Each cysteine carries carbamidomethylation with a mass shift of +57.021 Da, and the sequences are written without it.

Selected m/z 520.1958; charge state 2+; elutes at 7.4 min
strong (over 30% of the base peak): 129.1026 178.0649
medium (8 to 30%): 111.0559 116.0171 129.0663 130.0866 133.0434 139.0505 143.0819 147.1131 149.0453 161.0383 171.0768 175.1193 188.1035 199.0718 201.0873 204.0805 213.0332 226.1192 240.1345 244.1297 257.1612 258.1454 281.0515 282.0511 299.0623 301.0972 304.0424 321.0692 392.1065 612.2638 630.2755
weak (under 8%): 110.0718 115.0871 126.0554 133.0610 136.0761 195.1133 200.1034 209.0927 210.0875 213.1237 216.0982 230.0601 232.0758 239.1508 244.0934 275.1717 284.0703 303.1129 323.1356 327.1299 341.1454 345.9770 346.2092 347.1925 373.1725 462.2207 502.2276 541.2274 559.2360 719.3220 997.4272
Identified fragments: 347.1925 = y3+ +KEA, 462.2207 = y4+ +D, 719.3220 = y7+ +AAD, 321.0692 = b2+ +CC, 392.1065 = b3+ +A, 201.0873 = y2-H2O+, 559.2360 = y5-H2O+, 630.2755 = y6-H2O+, 133.0434 = a1+
Peptide call: CCAADDKEA [75%]

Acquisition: The sample originates from Mus musculus. The sample: strain: C57BL/6J; material: isolated lung alveolar type 2 cells; genotype: Sftpc I73T knock-in with Emc3 deletion in AT2 cells (I73T/CreERT;Emc3 flox/flox). The proteins underwent trypsin digestion. Instrument = Q Exactive HF; fragmentation = HCD.